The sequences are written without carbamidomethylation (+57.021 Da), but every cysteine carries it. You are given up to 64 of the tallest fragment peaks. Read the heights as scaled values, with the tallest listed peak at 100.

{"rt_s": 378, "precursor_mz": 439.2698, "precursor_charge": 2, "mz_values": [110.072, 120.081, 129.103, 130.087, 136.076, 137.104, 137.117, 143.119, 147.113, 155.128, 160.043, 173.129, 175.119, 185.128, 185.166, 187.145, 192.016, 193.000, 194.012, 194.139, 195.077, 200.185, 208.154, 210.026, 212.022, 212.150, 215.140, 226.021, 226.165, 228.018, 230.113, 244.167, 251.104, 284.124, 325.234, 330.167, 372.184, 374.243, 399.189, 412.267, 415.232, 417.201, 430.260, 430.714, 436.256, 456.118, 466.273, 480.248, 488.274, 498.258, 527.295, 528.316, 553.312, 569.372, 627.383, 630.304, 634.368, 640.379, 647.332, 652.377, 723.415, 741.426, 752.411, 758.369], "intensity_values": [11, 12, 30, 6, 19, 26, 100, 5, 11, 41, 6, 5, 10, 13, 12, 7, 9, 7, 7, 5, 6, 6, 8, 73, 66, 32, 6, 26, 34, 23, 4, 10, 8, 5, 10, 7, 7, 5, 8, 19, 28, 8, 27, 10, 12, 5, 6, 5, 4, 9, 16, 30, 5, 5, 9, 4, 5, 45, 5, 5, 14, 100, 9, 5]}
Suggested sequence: K(+8)TLDSVAK(+8) (prob. 99%)
PTMs: a heavy SILAC label on K1 and a heavy SILAC label on K8 | Molecular formula: C25[13C]12H68N6[15N]4O13 | Calculated monoisotopic mass: 876.5251 Da | Matched intensity: 39% | Protein: Prelamin-A/C (LMNA, P02545) | Observed mass: 876.525 Da | Stretches of unproven order: none
Identified fragments: y1-H2O = 137.12; y1 = 155.13; y2-H2O = 208.15; y2 = 226.17; y3 = 325.23; internal TLD = 330.17; y4 = 412.27; internal TLDS = 417.20; b4 = 466.27; y5 = 527.30; b5 = 553.31; b6-H2O = 634.37; y6 = 640.38; b6 = 652.38; b7 = 723.42; y7 = 741.43

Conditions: The sample originates from Homo sapiens. Sample conditions: strain: PC-3; material: cells; extract: streptavidin pull-down of APEX-biotinylated proteins; silac mix: light empty-vector APEX control and heavy APEX-G3BP1. Proteins were subjected to digestion with trypsin. Instrument: Orbitrap Fusion Lumos; fragmentation: HCD.